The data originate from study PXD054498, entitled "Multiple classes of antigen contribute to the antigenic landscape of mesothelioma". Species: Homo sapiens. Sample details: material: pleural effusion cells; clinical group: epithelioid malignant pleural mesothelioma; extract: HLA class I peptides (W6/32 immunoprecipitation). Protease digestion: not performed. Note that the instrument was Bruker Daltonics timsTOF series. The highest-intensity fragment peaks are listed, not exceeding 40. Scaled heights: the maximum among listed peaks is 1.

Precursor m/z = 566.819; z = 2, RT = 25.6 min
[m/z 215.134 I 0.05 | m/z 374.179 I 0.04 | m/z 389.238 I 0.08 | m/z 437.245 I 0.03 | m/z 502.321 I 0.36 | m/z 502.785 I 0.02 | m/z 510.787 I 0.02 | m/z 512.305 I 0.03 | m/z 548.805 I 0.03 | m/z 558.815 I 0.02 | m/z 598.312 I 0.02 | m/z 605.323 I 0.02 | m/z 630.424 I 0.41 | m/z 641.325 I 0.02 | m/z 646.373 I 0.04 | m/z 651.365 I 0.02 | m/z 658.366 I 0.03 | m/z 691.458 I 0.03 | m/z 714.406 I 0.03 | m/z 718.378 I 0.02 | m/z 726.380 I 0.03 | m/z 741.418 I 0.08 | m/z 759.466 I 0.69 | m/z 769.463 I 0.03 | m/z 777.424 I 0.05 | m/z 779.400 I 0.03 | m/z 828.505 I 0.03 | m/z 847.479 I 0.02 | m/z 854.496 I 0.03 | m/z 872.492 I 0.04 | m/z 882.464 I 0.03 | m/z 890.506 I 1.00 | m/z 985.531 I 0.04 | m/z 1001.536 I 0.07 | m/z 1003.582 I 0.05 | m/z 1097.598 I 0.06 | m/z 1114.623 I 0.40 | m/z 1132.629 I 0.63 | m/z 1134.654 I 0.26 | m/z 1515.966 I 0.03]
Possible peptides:
1. EIMEKLRTI - very high
Modifications: none | Chemical formula: C49H89N13O15S | Calculated monoisotopic mass: 1131.6322 Da | Matched intensity: 71% | Cleavages seen: 7 of 8 | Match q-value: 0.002 | Precursor neutral mass: 1131.623 Da
Ion assignments: 215.134: a2+, 374.179: b3+, 389.238: y3+, 437.245: y7-NH3++, 502.321: y4+, 630.424: y5+, 726.380: b6-H2O+, 759.466: y6+, 872.492: y7-H2O+, 882.464: b7-H2O+, 890.506: y7+, 1001.536: b8+, 1003.582: y8+, 1132.629: prec+